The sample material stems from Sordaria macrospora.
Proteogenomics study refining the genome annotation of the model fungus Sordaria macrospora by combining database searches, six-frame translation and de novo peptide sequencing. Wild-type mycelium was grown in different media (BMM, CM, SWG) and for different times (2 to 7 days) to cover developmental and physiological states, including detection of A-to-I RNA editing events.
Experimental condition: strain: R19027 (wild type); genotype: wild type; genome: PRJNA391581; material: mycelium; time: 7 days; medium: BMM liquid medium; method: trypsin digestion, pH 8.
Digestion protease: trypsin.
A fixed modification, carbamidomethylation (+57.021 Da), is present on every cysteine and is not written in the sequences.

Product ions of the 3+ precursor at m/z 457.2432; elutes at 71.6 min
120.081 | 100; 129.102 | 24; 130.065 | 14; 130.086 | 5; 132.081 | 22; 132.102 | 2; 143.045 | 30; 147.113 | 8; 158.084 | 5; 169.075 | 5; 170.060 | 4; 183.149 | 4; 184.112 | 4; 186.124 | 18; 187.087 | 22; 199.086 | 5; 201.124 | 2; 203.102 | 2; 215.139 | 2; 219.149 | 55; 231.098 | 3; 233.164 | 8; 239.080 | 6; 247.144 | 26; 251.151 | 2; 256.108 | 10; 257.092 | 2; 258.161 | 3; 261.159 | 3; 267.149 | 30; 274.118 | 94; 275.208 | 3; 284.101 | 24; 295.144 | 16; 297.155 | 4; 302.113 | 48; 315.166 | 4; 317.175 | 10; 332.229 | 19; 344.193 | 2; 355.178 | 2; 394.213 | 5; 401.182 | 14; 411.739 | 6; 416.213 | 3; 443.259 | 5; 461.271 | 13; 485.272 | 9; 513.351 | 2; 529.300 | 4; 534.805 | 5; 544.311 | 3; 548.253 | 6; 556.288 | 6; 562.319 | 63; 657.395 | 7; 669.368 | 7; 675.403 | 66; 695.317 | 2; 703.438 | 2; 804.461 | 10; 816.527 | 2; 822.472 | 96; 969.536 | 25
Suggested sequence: DWVFFLTEGKK, 0.99
Molecular formula: C67H96N14O17
Theoretical neutral mass: 1368.7078 Da
Share of listed intensity explained: 83%
Cleavages seen: 9 of 10
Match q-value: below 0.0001
From protein: Vacuolar protein sorting/targeting protein 10 (SMACR_04327, A0A8S9A505)
Protein positions: 779-789
Measured neutral mass: 1368.708 Da
Fragment assignments: imm F at 120.081, y1-H2O at 129.102, y1-NH3 at 130.086, y1 at 147.113, int GK at 186.124, int TE-CO at 203.102, int LT at 215.139, int VF-CO at 219.149, int TE at 231.098, int FL-CO at 233.164, int VF at 247.144, int FL at 261.159, int FF-CO at 267.149, a2 at 274.118, y2 at 275.208, b2-H2O at 284.101, int FF at 295.144, int EGK-H2O at 297.155, b2 at 302.113, int EGK at 315.166, y3 at 332.229, int VFF at 394.213, b3 at 401.182, y7^2 at 411.739, int TEGK at 416.213, y4-H2O at 443.259, y4 at 461.271, y8^2 at 485.272, y9^2 at 534.805, y5-H2O at 544.311, b4 at 548.253, y5 at 562.319, y6-H2O at 657.395, y6 at 675.403, b5 at 695.317, y7-H2O at 804.461, y7 at 822.472, y8 at 969.536